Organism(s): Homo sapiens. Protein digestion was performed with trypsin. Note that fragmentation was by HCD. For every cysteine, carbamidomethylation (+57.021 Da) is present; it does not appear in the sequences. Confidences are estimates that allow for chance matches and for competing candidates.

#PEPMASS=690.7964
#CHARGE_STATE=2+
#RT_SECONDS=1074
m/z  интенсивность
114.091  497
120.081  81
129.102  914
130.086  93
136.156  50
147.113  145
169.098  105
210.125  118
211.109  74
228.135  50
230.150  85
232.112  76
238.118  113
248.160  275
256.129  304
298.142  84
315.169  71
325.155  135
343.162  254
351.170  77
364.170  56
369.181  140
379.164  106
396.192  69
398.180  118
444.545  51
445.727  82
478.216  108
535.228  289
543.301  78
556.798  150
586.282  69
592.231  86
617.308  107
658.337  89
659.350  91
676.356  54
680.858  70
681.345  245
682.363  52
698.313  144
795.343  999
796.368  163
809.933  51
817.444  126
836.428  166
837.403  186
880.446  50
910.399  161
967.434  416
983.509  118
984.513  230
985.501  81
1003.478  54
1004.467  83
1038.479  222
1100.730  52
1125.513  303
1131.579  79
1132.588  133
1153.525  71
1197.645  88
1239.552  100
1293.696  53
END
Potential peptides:
#1 [Acetyl]-VNSAGDPYGNCGK, probability 0.99
PTMs: acetylation on the N-terminus
Molecular formula: C56H85N17O22S
Precursor mass error: +0.5 ppm
Intensity explained: 43%
From protein: Disintegrin and metalloproteinase domain-containing protein 12 (ADAM12, O43184)
Precursor neutral mass: 1379.578 Da
Order taken from the database: V1-N2, A4-D6, P7-Y8, C11-G12
Labelled peaks: y_7 = 795.343 | y_1-H2O = 129.102 | a_1 = 114.091 | b_2 = 256.129 | y_5 = 535.228 | b_3 = 343.162 | y_1 = 147.113 | b_3-H2O = 325.155 | y_7 2+ = 398.180 | b_2-H2O = 238.118 | y_4 = 478.216 | y_1-NH3 = 130.086 | a_3 = 315.169 | b_4-H2O = 396.192 | y_3 = 364.170 | a_2 = 228.135